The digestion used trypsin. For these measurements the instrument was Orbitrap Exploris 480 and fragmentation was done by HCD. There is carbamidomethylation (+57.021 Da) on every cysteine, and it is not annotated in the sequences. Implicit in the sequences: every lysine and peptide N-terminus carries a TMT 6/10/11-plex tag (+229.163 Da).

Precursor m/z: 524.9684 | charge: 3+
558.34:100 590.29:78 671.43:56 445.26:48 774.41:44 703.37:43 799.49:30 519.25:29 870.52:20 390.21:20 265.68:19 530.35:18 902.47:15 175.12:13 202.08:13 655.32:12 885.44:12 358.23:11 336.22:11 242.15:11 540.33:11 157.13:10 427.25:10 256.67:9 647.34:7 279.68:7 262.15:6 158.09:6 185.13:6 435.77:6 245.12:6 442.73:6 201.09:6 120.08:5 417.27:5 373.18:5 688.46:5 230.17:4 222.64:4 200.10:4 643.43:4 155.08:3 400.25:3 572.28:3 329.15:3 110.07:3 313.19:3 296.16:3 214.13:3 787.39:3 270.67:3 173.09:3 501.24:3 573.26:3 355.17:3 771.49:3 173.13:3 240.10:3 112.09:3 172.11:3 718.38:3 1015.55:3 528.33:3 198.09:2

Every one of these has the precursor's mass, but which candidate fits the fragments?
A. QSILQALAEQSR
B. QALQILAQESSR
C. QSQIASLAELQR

QSILQALAEQSR, listed as A. b and y ion matches: 15 for A, 3 for B and 3 for C.

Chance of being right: 0.99
Assigned peaks: 112.09: R-17 immonium, 157.13: internal AL-28, 158.09: y1-17, 172.11: internal QA-28, 173.09: internal AE-28, 175.12: y1, 185.13: internal AL, 200.10: internal QA, 201.09: internal AE, 230.17: intact tag, 242.15: internal LQ, 245.12: y2-17, 262.15: y2, 313.19: internal LQA, 329.15: internal AEQ, 358.23: b1, 373.18: y3-17, 390.21: y3, 417.27: a2, 427.25: b2-18, 442.73: y8-18(2+), 445.26: b2, 501.24: y4-18, 519.25: y4, 530.35: a3, 540.33: b3-18, 558.34: b3, 572.28: y5-18, 573.26: y5-17, 590.29: y5, 643.43: a4, 671.43: b4, 703.37: y6, 771.49: a5, 774.41: y7, 799.49: b5, 870.52: b6, 885.44: y8-17, 902.47: y8, 1015.55: y9